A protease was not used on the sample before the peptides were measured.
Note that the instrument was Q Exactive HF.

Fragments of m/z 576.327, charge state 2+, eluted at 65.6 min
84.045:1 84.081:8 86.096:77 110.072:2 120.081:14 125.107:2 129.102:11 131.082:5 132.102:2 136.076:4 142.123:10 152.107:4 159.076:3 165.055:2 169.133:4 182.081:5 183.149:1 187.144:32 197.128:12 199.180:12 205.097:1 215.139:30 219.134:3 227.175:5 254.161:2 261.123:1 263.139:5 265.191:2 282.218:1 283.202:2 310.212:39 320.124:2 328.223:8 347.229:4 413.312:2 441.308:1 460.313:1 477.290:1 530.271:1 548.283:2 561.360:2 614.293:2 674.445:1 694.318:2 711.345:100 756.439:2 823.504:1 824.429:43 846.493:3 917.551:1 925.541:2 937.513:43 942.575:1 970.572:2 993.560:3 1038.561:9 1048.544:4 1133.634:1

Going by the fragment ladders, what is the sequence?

Precursor m/z 576.327, charge 2+, neutral mass 1150.639 Da.

y series, read from the C-terminus, starting from water plus a proton (19.018):
y1 182.081: +163.063 = Y
y? 614.293: +432.212 = a stretch of undetermined residues
y? 711.345: +97.052 = P
y? 824.429: +113.084 = L/I
y? 937.513: +113.084 = L/I
y? 1038.561: +101.048 = T
From the last y ion to the whole peptide (MH+): 113.09 = L/I

b ladder, read from the N-terminal end, beginning with a proton (1.007):
b2 215.139: +214.132 = a gap (could be L/I + T, in either order)
b3 328.223: +113.084 = L/I
b4 441.308: +113.085 = L/I
b? 823.504: +382.196 = a stretch of undetermined residues
b? 970.572: +147.068 = F
Gap from the last b ion to MH+ - H2O: 163.06 = Y

Joining the ladders at b 823.504 and y 614.293: 285.14 = a gap (could be E + R, or V + W, in either order)

Result: LTLLP<285.14>FY, incomplete where a mass is shown. Leu and Ile weigh the same, so both are written L.

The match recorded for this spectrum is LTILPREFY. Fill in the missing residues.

Gap 285.14 -> RE (285.144)
Total: 1150.639 Da calculated, 1150.639 Da from the precursor.

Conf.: 0.99
Peaks accounted for:
- immonium E-18, 84.045
- immonium L/I, 86.096
- immonium F, 120.081
- immonium Y, 136.076
- y1, 182.081
- a2, 187.144
- b2-18, 197.128
- int. IL-28, 199.180
- b2, 215.139
- int. IL, 227.175
- int. PR, 254.161
- b3-18, 310.212
- b3, 328.223
- a4, 413.312
- b4, 441.308
- int. PREF, 530.271
- y4, 614.293
- y5-17, 694.318
- y5, 711.345
- b7, 823.504
- y6, 824.429
- y7, 937.513
- a8, 942.575
- b8, 970.572
- y8, 1038.561
Likely also present: SAFGDLTIKSL/2 at m/z 576.32, with y1 132.102, b2 159.076, y2 219.134, y3 347.229, y4 460.313, y5 561.360, y6 674.445, y8 846.493, y9 993.560